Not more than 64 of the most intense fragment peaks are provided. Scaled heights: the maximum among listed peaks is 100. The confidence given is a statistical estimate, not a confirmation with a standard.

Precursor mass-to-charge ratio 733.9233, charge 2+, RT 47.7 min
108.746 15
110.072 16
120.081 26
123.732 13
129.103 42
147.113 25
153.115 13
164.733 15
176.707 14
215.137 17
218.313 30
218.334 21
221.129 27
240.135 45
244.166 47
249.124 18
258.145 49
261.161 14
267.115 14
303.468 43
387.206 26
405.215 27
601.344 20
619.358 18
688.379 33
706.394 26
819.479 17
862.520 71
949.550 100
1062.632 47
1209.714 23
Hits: {"GVTFISPAHVTLPK": 0.90}
PTMs: none; Elemental formula: C69H111N17O18; Neutral mass: 1465.832 Da
Marked peaks: 949.550 (y9), 862.520 (y8), 258.145 (b3), 1062.632 (y10), 244.166 (y2), 240.135 (b3-H2O), 129.103 (a2), 221.129 (int. TF-CO), 405.215 (b4), 387.206 (b4-H2O), 120.081 (imm. F), 147.113 (y1), 1209.714 (y11), 249.124 (int. TF), 619.358 (int. PAHVTL), 215.137 (int. TL), 110.072 (imm. H), 261.161 (int. FI)

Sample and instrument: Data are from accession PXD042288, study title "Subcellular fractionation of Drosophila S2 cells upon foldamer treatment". Sample species: Drosophila melanogaster. Experimental condition: material: cultured cells; medium: Schneider's Drosophila medium; time: 48 h. Cleaved with trypsin. Peptides were fragmented with HCD and the spectra were recorded on Q Exactive HF.